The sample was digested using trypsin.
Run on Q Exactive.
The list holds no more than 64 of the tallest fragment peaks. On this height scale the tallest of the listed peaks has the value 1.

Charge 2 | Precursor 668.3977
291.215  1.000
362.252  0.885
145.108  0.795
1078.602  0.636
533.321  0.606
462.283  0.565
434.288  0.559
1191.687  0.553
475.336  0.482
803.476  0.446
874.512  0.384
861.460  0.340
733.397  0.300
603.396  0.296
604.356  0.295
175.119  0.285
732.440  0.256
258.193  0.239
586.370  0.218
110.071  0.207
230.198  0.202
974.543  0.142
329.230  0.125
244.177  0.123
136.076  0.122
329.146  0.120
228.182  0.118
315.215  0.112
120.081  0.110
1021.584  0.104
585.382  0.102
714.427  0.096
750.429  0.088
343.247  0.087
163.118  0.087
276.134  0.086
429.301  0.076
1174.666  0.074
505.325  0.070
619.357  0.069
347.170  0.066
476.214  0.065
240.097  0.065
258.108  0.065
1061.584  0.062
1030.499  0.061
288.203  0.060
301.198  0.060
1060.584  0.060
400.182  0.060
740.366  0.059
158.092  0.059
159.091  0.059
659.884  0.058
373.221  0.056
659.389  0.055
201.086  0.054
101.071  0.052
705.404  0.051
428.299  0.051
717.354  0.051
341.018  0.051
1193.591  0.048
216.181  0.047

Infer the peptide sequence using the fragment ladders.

The neutral mass of the precursor (m/z 668.3977, 2+) is 1334.781 Da.

From a start of water plus a proton (19.018), the y ions read from the C-terminal end:
y1 291.215: +272.197 = K(+144.10)
y2 362.252: +71.037 = A
y3 475.336: +113.084 = L/I
y4 603.396: +128.060 = Q
y5 732.440: +129.044 = E
y6 803.476: +71.036 = A
y7 874.512: +71.036 = A
y8 1021.584: +147.072 = F
y9 1078.602: +57.018 = G
Gap from the last y ion to MH+: 257.19 = L/I with the terminal +144.10

Reading from the N-terminal end, the b series starts at a proton (1.007):
b1 258.193: +257.186 = L/I with the terminal +144.10
b2 315.215: +57.022 = G
b3 462.283: +147.068 = F
b4 533.321: +71.038 = A
b5 604.356: +71.035 = A
b6 733.397: +129.041 = E
b7 861.460: +128.063 = Q
b8 974.543: +113.083 = L/I
What is left from the last b ion to MH+ less water: 343.23 = a mass that would fit A + K(+144.10)

The assignment is (itraq4)-IGFAAEQLAK(itraq4), and calculation gives its mass as 1334.780 Da. Note that the steps do not separate L from I.

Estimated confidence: near certain, 99%
Peak identities: {"101.071": "Q immonium", "120.081": "F immonium", "145.108": "tag ion", "201.086": "int(AE)", "230.198": "a(1)", "240.097": "int(EQ-H2O)", "258.108": "int(EQ)", "258.193": "b(1)", "276.134": "int(GFA)", "291.215": "y(1)", "315.215": "b(2)", "329.146": "int(AEQ)", "347.170": "int(GFAA)", "362.252": "y(2)", "400.182": "int(AAEQ)", "434.288": "a(3)", "462.283": "b(3)", "475.336": "y(3)", "505.325": "a(4)", "533.321": "b(4)", "585.382": "y(4)-H2O", "586.370": "y(4)-NH3", "603.396": "y(4)", "604.356": "b(5)", "659.389": "parent-H2O++", "659.884": "parent-NH3++", "705.404": "a(6)", "714.427": "y(5)-H2O", "732.440": "y(5)", "733.397": "b(6)", "803.476": "y(6)", "861.460": "b(7)", "874.512": "y(7)", "974.543": "b(8)", "1021.584": "y(8)", "1060.584": "y(9)-H2O", "1061.584": "y(9)-NH3", "1078.602": "y(9)"}